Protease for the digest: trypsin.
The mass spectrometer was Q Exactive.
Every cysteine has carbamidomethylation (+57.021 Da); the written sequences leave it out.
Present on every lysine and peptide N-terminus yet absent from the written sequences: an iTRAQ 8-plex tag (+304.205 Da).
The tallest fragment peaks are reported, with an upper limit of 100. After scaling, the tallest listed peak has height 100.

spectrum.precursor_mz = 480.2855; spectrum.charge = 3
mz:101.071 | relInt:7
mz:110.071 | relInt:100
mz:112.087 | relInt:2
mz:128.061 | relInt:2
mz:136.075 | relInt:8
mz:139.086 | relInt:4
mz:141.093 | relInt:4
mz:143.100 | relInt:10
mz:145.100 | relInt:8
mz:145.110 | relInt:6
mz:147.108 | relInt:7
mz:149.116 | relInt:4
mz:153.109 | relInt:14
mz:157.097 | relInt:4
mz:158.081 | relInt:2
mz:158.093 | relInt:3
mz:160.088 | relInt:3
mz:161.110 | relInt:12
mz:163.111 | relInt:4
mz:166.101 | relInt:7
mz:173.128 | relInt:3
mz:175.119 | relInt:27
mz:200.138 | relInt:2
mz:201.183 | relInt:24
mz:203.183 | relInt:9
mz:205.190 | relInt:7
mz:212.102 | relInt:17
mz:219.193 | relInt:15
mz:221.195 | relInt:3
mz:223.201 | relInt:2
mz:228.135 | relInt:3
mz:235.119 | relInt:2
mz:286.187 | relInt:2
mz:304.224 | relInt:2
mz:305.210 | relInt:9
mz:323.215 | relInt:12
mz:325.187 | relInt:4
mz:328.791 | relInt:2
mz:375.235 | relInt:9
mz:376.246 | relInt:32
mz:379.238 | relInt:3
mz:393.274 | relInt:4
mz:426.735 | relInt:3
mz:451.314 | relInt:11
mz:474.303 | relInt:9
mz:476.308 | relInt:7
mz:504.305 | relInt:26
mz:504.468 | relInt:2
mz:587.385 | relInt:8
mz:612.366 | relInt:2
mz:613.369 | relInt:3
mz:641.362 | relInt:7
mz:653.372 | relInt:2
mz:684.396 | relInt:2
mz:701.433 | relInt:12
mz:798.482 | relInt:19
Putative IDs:
- AQHPNIVTVR (prob. 99%)
Modifications: only the fixed ones; Chemical formula: C56[13C]7H107N20[15N]O17; Theoretical neutral mass: 1437.8359 Da; Precursor mass error: -0.9 ppm; Share of listed intensity explained: 60%; Measured neutral mass: 1437.835 Da; Order not shown by the fragments: T8-V9
Peak identities: [(175.119, "y1 +R"), (375.235, "y3 +TV"), (474.303, "y4 +V"), (587.385, "y5 +I"), (701.433, "y6 +N"), (798.482, "y7 +P"), (376.246, "b1 +A"), (504.305, "b2 +Q"), (641.362, "b3 +H"), (426.735, "b5²⁺ +PN"), (158.093, "y1-NH3"), (684.396, "y6-NH3"), (476.308, "a2"), (613.369, "a3"), (200.138, "internal-NI-CO"), (212.102, "internal-PN"), (228.135, "internal-NI"), (235.119, "internal-HP"), (325.187, "internal-PNI"), (101.071, "Q immonium"), (110.071, "H immonium"), (112.087, "R-NH3 immonium"), (305.210, "intact tag")]